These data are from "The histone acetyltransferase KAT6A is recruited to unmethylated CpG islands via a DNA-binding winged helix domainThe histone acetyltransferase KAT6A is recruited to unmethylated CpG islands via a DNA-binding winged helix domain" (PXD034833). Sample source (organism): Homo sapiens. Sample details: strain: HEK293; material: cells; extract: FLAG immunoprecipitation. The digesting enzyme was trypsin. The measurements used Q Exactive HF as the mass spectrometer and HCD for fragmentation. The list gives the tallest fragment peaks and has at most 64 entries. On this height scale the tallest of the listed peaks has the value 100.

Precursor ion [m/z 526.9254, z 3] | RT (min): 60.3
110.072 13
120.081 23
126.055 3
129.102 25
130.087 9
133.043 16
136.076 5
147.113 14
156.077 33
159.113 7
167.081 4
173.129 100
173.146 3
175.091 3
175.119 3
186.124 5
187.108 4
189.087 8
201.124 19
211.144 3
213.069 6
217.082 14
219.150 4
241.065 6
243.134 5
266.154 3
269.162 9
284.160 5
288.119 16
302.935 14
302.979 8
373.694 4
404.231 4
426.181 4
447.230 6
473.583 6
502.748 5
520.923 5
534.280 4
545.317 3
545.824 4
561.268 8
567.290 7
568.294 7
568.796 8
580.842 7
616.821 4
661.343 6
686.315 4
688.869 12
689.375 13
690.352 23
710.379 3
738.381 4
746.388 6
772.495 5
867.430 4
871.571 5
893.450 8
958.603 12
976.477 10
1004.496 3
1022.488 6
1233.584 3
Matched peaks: 156.077 -> y1 +H; 269.162 -> y2 +I; 561.268 -> y4 +YE; 689.375 -> y5 +K; 746.388 -> y6 +G; 373.694 -> y6++; 893.450 -> y7 +F; 447.230 -> y7++; 1022.488 -> y8 +E; 568.294 -> y9++ +I; 661.343 -> y11++ +SV; 473.583 -> y12+++ +P; 686.315 -> b6; 1004.496 -> y8-H2O; 502.748 -> y8-H2O++; 426.181 -> b4-H2O; 133.043 -> a1; 520.923 -> parent-H2O+++; 284.160 -> PSV internal; 110.072 -> immonium H; 120.081 -> immonium F; 136.076 -> immonium Y; 568.796 -> y9++ iso1
Ranked matches:
1. C(+57.02)PSVIEFGKYEIH (near certain)
Molecular formula: C72H107N17O21S; Precursor error: -0.3 ppm; Share of listed intensity explained: 33%; Cleavages seen: 10 of 12; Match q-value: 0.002; Protein match: Histone acetyltransferase KAT6A (KAT6A, Q92794); Residues: 508-520; Observed mass: 1577.754 Da; Specificity: one end was not made by the enzyme; Order taken from the database: S3-V4, Y10-E11